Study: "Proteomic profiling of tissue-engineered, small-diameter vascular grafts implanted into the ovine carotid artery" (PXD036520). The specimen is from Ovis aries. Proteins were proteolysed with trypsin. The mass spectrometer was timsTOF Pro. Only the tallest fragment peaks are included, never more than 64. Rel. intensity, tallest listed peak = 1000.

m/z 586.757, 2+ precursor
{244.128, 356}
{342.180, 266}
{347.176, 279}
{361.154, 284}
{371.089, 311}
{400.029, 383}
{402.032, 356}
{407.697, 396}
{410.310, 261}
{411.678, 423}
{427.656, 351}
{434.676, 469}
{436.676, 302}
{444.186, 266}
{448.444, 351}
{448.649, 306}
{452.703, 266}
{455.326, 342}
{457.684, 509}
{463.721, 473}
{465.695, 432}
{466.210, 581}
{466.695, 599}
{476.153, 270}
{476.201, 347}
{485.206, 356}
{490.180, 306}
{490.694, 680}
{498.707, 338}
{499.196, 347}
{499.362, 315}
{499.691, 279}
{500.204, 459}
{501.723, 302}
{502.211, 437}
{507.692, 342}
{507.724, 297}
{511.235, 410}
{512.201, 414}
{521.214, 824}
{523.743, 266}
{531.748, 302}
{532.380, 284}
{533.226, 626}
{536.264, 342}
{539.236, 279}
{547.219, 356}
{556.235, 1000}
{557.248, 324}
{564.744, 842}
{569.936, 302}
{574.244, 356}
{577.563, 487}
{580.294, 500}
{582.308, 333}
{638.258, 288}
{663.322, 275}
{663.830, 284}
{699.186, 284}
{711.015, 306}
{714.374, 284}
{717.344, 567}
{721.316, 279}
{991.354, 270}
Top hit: no reliable match
Observed mass: 1171.499 Da